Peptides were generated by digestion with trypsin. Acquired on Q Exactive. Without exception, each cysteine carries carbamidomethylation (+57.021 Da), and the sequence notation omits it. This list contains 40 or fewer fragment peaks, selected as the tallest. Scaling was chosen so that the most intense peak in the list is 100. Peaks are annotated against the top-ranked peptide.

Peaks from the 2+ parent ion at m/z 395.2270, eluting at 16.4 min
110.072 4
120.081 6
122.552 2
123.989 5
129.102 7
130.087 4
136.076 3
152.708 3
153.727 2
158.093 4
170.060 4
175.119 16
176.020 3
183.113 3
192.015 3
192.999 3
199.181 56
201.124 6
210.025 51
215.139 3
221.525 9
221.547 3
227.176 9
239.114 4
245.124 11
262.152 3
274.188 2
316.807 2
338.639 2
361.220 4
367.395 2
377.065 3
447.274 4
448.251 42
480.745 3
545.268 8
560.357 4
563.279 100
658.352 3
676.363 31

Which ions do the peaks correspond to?
y1 +R = 175.119, y2 +S = 262.152, y3 +V = 361.220, y4 +S = 448.251, y5 +D = 563.279, y6 +L = 676.363, b2 +LL = 227.176, y1-NH3 = 158.093, y2-NH3 = 245.124, y5-H2O = 545.268, y6-H2O = 658.352, a2 = 199.181

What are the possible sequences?
#1 LLDSVSR [99%]